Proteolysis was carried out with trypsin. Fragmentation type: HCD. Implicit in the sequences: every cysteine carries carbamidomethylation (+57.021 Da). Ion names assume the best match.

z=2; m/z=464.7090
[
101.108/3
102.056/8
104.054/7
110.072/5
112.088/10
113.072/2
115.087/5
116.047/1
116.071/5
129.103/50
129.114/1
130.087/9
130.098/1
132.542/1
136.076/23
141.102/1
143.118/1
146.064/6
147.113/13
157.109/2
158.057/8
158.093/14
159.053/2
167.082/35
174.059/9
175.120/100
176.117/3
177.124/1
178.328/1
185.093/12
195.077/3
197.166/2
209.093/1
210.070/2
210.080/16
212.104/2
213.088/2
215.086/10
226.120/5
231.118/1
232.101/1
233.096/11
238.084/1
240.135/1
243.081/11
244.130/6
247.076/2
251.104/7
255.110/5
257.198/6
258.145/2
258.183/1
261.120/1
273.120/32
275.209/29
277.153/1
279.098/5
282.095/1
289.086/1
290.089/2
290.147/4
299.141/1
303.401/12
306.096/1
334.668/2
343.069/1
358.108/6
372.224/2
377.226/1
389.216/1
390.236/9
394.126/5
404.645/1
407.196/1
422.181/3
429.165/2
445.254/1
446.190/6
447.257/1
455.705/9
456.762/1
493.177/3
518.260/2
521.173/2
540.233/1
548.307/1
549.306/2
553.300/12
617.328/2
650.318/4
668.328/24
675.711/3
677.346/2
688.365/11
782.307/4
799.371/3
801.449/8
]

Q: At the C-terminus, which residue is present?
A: Lysine [K].

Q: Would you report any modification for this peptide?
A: No reportable modification.

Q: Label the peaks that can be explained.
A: y1 +K = 147.113 | y2 +K = 275.209 | y3 +D = 390.236 | y4 +Y = 553.300 | y4 2+ = 277.153 | y5 +D = 668.328 | y5 2+ = 334.668 | y6 +M = 799.371 | b6 = 782.307 | y1-H2O = 129.103 | y1-NH3 = 130.087 | y2-H2O = 257.198 | y2-NH3 = 258.183 | y3-H2O = 372.224 | y5-H2O = 650.318 | b2-H2O = 243.081 | b3-H2O = 358.108 | b4-H2O = 521.173 | a1 = 102.056 | a2 = 233.096 | p-H2O 2+ = 455.705 | internal-DYD = 394.126 | internal-YDK = 407.196 | immonium K = 101.108 | immonium M = 104.054 | immonium Y = 136.076

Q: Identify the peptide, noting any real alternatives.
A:
1) EMDYDKK [0.99]
Probably co-isolated: KLAVENQK, 2+, precursor 465.28. Ions: y3 = 389.216 | y4 = 518.260 | y5 = 617.328 | y6 = 688.365 | y7 = 801.449